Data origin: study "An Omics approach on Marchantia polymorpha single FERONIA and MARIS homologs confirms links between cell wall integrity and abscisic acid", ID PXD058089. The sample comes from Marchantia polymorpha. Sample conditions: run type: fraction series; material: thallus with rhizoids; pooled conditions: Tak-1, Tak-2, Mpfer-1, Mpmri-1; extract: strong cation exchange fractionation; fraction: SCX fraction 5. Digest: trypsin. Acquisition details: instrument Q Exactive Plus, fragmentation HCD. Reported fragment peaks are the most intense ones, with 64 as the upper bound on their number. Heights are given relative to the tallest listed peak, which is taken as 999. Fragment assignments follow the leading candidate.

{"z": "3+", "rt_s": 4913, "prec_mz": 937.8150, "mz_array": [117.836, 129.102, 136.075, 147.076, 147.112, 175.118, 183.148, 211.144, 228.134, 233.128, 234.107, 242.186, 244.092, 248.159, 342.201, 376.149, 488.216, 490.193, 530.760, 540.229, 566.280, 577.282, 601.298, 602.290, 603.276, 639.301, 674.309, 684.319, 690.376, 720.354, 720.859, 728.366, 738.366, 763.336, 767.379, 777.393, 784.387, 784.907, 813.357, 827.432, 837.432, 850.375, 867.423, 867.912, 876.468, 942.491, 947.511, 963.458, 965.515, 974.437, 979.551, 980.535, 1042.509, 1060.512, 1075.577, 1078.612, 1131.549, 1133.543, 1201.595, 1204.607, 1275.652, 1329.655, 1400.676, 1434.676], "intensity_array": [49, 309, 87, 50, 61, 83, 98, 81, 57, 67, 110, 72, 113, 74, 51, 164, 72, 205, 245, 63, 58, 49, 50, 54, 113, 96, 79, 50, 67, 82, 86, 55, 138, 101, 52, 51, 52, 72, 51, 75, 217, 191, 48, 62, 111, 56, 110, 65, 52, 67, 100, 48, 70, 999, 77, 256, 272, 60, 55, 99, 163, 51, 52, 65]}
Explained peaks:
129.10: y1-H2O
136.08: immonium Y
147.11: y1
183.15: int. PL-CO
211.14: int. PL
228.13: int. NL
242.19: b2
248.16: y2
376.15: int. PYD
490.19: int. PYDN
530.76: y10 2+
540.23: int. PPTDE
566.28: y11 2+
577.28: y5
603.28: int. PYDNL
639.30: int. PPTDEV
674.31: int. PYDNLA
763.34: y7
850.38: y8
867.42: y16 2+
876.47: b16 2+
963.46: y9
979.55: b9
1042.51: y10-H2O
1060.51: y10
1078.61: b10
1131.55: y11
Peptide call: IKPPTDEVVVPYDNLAPLSGEEAETK, 90%
Molecular formula: C125H199N29O44
Precursor mass error: +0.2 ppm
Bonds covered: 11 of 25
Protein: UTP--glucose-1-phosphate uridylyltransferase (AXG93_267s1180, A0A176VMI2)
Position in protein: 54-79
Precursor neutral mass: 2810.423 Da
Stretches of unproven order: I1-K2, P3-V9, P11-L15, G20-E21, E22-E24